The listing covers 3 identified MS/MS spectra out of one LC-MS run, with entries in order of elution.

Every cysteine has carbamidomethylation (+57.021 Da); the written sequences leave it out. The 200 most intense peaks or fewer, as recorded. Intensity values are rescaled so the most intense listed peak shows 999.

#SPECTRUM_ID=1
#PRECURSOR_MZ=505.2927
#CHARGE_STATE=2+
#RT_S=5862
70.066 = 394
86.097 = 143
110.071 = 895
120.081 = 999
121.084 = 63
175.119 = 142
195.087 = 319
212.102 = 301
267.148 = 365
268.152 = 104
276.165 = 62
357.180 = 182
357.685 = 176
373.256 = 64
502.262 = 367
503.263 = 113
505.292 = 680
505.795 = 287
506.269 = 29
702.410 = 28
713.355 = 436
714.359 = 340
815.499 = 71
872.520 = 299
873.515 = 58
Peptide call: HGLTLDVVR (99%)
Chemical formula: C44H76N14O13 | Intensity explained: 42% | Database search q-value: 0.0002 | Protein: Glycine cleavage system transcriptional repressor (PP_1236, Q88NH3)
Ion assignments:
- 86.097: Imm-L/I
- 110.071: Imm-H
- 175.119: y1
- 195.087: b2
- 373.256: y3
- 505.292: p++
- 505.795: p++ M+1
- 702.410: y6
- 815.499: y7
- 872.520: y8

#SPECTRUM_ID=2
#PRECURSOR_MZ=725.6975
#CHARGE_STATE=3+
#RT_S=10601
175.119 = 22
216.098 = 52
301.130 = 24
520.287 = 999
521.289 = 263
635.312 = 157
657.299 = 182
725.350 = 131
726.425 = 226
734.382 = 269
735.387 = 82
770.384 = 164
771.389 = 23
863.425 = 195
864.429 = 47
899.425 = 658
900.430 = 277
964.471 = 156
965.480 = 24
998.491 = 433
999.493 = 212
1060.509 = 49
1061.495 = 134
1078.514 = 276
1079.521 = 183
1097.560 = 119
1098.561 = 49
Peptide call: HYQLDLEVVNTEVDPTFR (99%)
Chemical formula: C97H147N25O32 | Intensity explained: 93% | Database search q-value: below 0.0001 | Protein: Phosphoglucomutase (pgm, Q88GY7)
Ion assignments:
- 175.119: y1
- 216.098: int(NT)
- 301.130: b2
- 520.287: y4
- 521.289: y4 M+1
- 635.312: y5
- 657.299: b5
- 734.382: y6
- 735.387: y6 M+1
- 770.384: b6
- 771.389: b6 M+1
- 863.425: y7
- 864.429: y7 M+1
- 899.425: b7
- 900.430: b7 M+1
- 964.471: y8
- 965.480: y8 M+1
- 998.491: b8
- 999.493: b8 M+1
- 1060.509: y9-H2O
- 1061.495: y9-NH3
- 1078.514: y9
- 1079.521: y9 M+1
- 1097.560: b9
- 1098.561: b9 M+1

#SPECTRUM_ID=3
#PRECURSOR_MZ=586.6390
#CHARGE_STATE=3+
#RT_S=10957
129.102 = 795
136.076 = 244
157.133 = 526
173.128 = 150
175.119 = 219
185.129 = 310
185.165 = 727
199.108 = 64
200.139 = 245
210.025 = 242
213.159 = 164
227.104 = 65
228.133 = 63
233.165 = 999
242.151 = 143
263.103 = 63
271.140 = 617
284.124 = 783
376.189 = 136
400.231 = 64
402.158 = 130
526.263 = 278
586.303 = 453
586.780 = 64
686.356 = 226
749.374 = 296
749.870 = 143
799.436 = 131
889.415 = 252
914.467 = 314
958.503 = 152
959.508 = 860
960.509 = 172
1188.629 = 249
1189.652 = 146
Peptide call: FLDFLAHDIATNPQR (99%)
Chemical formula: C80H120N22O23 | Intensity explained: 27% | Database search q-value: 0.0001 | Protein: HtrA suppressor protein sohA (PP_1268, Q88NE4)
Ion assignments:
- 175.119: y1
- 233.165: a2
- 376.189: b3
- 400.231: y3
- 526.263: y9++
- 686.356: y6
- 749.374: y13++
- 749.870: y13++ M+1
- 799.436: y7
- 914.467: y8

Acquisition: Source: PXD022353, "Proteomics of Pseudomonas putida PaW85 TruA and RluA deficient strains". In terms of species, the sample is from Pseudomonas putida KT2440. Conditions of this sample: strain: PaW85 (KT2440 isogenic); material: whole cells; genotype: rluA deletion; medium: M9 glucose + casamino acids; time: mid-log phase. The proteins had been digested by trypsin. Acquisition instrument: LTQ Orbitrap XL.